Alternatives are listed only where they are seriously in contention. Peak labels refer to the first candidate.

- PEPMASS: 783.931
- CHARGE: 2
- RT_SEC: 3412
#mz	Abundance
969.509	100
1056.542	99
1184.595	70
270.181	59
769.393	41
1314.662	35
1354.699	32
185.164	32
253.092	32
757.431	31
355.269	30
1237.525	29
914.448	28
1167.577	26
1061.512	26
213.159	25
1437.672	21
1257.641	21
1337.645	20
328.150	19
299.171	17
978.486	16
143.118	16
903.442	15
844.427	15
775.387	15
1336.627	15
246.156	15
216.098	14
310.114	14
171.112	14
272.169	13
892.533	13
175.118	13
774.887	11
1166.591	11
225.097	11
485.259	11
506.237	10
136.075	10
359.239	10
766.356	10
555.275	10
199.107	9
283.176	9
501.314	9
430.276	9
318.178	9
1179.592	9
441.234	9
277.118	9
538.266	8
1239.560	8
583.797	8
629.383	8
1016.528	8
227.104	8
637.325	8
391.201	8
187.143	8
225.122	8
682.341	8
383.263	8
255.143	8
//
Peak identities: 175.118: y1; 246.156: y2; 359.239: y3; 430.276: y4; 501.314: y5; 757.431: y7; 969.509: y9; 485.259: y9++; 1056.542: y10; 1184.595: y11; 1354.699: y13; 213.159: b2; 270.181: b3; 383.263: b4; 1166.591: y11-H2O; 1167.577: y11-NH3; 583.797: y11-H2O++; 185.164: a2; 355.269: a4; 143.118: internal GI-CO; 171.112: internal GI; 216.098: internal QS; 299.171: internal GIQ
First choice: IVGIQSPDQQAALAR (prob. 0.99)
Molecular formula: C67H115N21O22; Monoisotopic mass: 1565.8526 Da; Intensity explained: 53%; Bond coverage: 11 of 14; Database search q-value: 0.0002; Protein: Evolutionarily conserved signaling intermediate in Toll pathway, mitochondrial (ECSIT, Q9BQ95); Location: 264-278; Organism: Homo sapiens; Measured neutral mass: 1565.847 Da

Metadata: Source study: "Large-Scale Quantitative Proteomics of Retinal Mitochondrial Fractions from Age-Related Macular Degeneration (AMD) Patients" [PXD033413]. The sample comes from Homo sapiens. Recorded for this sample: material: retinal pigment epithelium, organelle-enriched fraction; clinical group: early AMD (Minnesota Grading System stage 2). Digestion of the proteins employed trypsin. For these measurements the instrument was Orbitrap Fusion Lumos.